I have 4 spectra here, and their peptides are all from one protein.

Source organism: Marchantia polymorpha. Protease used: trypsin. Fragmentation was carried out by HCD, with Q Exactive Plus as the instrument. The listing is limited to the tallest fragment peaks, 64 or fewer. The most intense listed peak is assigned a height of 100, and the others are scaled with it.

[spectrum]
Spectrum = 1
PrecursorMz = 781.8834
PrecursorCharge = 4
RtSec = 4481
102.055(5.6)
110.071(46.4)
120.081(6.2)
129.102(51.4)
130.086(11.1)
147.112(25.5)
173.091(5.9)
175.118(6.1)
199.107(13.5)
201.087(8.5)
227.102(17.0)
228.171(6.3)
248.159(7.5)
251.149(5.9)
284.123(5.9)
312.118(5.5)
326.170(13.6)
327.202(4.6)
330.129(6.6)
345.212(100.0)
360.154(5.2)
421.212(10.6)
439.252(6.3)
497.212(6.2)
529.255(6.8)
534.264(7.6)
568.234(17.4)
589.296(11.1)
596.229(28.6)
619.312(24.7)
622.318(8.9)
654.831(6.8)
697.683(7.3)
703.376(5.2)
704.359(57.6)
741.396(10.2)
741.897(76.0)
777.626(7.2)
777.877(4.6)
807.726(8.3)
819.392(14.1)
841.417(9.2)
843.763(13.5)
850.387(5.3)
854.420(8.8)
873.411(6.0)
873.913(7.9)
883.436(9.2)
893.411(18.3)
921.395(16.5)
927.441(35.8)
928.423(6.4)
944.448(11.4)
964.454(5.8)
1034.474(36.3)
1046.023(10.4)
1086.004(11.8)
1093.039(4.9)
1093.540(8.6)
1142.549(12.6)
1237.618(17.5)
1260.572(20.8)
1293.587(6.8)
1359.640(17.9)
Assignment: AEEEHPEVLPEVKEEAAPGEIHPFDPTK (0.99)
Marked peaks: 345.212 y3, 704.359 y6, 129.102 y1-H2O, 110.071 immonium H, 1034.474 b9, 927.441 b25+++, 596.229 b5, 147.112 y1, 619.312 y11++, 1260.572 b11, 1359.640 b12, 1237.618 y11, 568.234 a5, 227.102 internal-PE, 921.395 b8, 819.392 y15++, 326.170 internal-PEV, 843.763 y23+++, 199.107 internal-PT, 1142.549 b21++, 1086.004 b20++, 944.448 b17++, 130.086 y1-NH3, 589.296 y16+++, 421.212 y7++, 1046.023 y19++, 883.436 y16++, 841.417 y7, 622.318 y17+++, 201.087 b2, 807.726 b22+++, 873.913 b15++ iso1, 534.264 internal-PGEIH, 248.159 y2, 697.683 y19+++, 777.626 precursor-NH3++++, 654.831 y12++, 330.129 b3, 228.171 internal-VK, 439.252 internal-PEVL, 497.212 internal-HPFD, 120.081 immonium F, 873.411 b15++, 173.091 a2, 284.123 internal-PGE, 251.149 internal-IH, 102.055 immonium E, 312.118 b3-H2O, 360.154 internal-PFD, 327.202 y3-H2O, 777.877 precursor-NH3++++ iso1

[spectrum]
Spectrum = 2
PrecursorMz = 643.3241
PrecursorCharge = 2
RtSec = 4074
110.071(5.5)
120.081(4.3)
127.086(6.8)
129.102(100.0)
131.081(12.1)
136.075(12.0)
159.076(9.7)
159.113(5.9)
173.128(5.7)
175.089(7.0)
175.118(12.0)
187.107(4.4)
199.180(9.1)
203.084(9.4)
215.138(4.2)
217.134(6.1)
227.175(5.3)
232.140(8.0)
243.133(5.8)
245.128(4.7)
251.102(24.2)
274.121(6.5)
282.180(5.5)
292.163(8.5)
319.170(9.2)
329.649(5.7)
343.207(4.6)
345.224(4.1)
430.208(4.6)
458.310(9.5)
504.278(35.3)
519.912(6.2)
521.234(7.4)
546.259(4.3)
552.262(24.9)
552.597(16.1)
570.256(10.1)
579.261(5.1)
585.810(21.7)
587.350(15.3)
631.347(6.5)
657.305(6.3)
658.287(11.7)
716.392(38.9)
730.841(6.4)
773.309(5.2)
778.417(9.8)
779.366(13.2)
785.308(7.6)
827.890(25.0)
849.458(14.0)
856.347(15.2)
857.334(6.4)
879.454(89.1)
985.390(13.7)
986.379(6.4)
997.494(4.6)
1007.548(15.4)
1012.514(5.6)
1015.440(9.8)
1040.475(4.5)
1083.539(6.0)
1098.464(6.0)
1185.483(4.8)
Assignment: DYKYEELLGR (0.99)
Marked peaks: 879.454 y7, 716.392 y6, 504.278 y8++, 251.102 a2, 585.810 y9++, 1007.548 y8, 587.350 y5, 136.075 immonium Y, 175.118 y1, 570.256 b4, 458.310 y4, 232.140 y2, 345.224 y3

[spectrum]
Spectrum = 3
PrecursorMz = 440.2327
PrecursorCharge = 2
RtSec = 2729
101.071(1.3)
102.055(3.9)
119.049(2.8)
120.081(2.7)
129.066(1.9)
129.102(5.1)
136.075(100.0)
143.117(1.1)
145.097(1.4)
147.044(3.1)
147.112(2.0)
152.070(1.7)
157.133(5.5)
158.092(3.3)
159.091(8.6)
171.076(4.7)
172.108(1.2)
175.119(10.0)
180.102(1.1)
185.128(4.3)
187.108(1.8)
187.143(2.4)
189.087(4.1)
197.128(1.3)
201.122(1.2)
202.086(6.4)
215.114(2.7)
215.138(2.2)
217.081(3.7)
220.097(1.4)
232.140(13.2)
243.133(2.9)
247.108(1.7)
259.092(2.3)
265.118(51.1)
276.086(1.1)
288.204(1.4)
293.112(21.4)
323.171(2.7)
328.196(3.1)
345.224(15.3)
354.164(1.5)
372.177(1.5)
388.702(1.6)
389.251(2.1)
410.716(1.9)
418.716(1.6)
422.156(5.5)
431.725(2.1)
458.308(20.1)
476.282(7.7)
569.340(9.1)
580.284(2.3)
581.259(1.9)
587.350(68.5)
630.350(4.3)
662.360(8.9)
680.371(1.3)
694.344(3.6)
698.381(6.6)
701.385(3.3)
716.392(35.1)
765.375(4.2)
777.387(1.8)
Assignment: YEELLGR (0.99)
Marked peaks: 136.075 immonium Y, 587.350 y5, 265.118 a2, 716.392 y6, 293.112 b2, 458.308 y4, 345.224 y3, 232.140 y2, 175.119 y1, 569.340 y5-H2O, 698.381 y6-H2O, 422.156 b3, 102.055 immonium E, 158.092 y1-NH3, 328.196 y3-NH3, 243.133 internal-EL, 215.114 y2-NH3, 259.092 internal-EE, 215.138 internal-EL-CO, 354.164 internal-EEL-H2O, 372.177 internal-EEL

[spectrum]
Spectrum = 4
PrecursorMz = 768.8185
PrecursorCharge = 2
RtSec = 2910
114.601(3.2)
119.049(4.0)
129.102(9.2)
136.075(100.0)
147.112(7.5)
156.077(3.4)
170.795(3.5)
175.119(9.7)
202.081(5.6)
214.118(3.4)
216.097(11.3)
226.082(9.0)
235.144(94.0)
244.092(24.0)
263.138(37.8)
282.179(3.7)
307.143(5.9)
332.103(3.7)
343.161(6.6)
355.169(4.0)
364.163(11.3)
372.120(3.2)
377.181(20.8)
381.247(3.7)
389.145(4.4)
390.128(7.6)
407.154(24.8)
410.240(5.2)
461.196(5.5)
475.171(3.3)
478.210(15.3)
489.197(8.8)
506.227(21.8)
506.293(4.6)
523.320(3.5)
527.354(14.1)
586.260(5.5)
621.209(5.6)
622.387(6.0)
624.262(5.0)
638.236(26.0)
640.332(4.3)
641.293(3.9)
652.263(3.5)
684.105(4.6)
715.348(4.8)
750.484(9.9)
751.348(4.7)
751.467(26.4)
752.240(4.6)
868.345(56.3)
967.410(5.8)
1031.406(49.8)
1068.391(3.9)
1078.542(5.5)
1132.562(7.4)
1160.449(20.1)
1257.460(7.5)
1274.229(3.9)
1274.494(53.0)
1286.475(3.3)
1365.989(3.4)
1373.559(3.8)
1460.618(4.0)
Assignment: YVNEYVMC(+57.02)NGC(+57.02)K (0.99)
Marked peaks: 136.075 immonium Y, 235.144 a2, 868.345 y7, 1274.494 y10, 1031.406 y8, 263.138 b2, 638.236 y5, 407.154 internal-NEY, 244.092 internal-NE, 506.227 b4, 377.181 b3, 1160.449 y9, 478.210 y4, 364.163 y3, 216.097 internal-NE-CO, 129.102 y1-H2O, 226.082 internal-NE-H2O, 489.197 b4-NH3, 147.112 y1, 1257.460 y10-NH3, 343.161 internal-VNE, 307.143 y2, 621.209 y5-NH3, 389.145 internal-NEY-H2O, 1373.559 y11, 332.103 internal-C(+57.02)NG, 652.263 b5-NH3, 214.118 internal-VN

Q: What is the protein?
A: Eukaryotic translation initiation factor 2 subunit beta (AXG93_1024s1010, A0A176VPK6).

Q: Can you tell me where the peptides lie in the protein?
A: AEEEHPEVLPEVKEEAAPGEIHPFDPTK (2-29), DYKYEELLGR (130-139), YEELLGR (133-139), YVNEYVMCNGCK (230-241).

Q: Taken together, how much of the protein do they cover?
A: 50 of 285 residues (18%).